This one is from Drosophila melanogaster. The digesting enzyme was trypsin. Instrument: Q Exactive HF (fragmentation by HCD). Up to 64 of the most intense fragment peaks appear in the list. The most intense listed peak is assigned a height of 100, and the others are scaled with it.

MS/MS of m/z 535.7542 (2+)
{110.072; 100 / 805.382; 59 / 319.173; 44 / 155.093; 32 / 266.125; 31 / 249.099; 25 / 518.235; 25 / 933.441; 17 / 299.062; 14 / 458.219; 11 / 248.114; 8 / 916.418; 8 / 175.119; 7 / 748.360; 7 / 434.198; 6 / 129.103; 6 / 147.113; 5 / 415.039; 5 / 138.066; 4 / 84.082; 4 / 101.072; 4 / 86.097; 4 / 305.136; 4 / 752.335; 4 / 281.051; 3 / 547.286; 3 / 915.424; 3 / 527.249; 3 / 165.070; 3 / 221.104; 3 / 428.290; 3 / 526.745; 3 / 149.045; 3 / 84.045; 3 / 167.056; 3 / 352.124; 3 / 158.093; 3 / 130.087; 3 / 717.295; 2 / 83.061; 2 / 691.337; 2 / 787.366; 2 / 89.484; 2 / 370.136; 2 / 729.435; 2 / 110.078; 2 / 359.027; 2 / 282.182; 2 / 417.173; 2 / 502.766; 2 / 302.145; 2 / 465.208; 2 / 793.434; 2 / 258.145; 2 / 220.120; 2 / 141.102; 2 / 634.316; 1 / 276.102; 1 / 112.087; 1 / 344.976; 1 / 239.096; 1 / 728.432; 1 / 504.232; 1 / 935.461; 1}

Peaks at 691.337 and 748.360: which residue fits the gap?
The observed gap, 57.023, agrees with the residue mass of glycine (G), 57.021.

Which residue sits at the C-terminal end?
Arginine (R)

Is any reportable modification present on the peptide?
Modifications to report: none.

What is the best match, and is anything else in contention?
HQGGGSLDGSR, secure

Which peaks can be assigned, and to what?
y1: 175.12
y3: 319.17
y4: 434.20
y5: 547.29
y6: 634.32
y7: 691.34
y8: 748.36
y9: 805.38
y10: 933.44
b2: 266.13
b8: 752.34
y1-NH3: 158.09
y3-NH3: 302.15
y4-NH3: 417.17
y9-H2O: 787.37
y10-H2O: 915.42
y10-NH3: 916.42
y10-H2O++: 458.22
b2-H2O: 248.11
b2-NH3: 249.10
b3-H2O: 305.14
parent-H2O++: 526.75
int GSL: 258.15
imm(Q-NH3): 84.05
imm(L/I): 86.10
imm(Q): 101.07
imm(H): 110.07
imm(R-NH3): 112.09
parent-H2O++ 13C: 527.25

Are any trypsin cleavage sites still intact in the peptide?
None present.

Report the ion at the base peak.
That peak, m/z 110.072, is imm(H): the immonium ion of histidine.